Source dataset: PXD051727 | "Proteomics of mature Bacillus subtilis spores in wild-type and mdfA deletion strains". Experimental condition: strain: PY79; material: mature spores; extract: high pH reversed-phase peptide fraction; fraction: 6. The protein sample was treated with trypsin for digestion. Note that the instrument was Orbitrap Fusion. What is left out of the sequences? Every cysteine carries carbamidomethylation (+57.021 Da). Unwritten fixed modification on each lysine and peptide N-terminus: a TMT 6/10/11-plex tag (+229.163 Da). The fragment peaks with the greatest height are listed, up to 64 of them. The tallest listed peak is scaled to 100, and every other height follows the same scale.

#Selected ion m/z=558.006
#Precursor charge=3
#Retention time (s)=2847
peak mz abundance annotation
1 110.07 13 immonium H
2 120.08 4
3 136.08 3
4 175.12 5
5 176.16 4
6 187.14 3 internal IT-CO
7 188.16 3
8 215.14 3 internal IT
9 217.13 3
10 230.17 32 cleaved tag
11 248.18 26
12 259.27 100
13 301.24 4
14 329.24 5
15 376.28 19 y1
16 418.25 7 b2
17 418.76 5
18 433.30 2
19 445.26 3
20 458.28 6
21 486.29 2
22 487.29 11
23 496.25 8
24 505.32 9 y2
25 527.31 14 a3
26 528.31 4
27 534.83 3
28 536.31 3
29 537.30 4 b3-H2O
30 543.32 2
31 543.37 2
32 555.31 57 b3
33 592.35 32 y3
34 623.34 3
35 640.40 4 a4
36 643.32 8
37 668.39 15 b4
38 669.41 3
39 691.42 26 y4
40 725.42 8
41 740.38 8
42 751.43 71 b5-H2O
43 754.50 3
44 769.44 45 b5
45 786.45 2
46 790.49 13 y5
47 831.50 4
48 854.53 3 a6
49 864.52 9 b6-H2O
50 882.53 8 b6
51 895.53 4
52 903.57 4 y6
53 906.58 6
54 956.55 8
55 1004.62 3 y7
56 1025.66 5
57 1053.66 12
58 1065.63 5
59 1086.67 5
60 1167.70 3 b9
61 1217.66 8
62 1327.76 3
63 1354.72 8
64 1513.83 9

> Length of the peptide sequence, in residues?
Peptide length = 11 residues.

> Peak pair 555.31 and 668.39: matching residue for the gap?
A residue mass of 113.08, that of leucine or isoleucine (L/I), matches the observed gap of 113.08.

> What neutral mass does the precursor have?
1670.996 Da, which is the difference m/z − 1.00728 multiplied by 3.

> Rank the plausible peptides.
TSHITIVVSEK (99%)

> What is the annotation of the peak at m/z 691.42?
The peak at m/z 691.42 belongs to y4, i.e. the last 4 residues (VSEK), charge 1+.

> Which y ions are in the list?
y1, y2, y3, y4, y5, y6 and y7.

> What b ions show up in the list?
b2, b3, b4, b5, b6 and b9.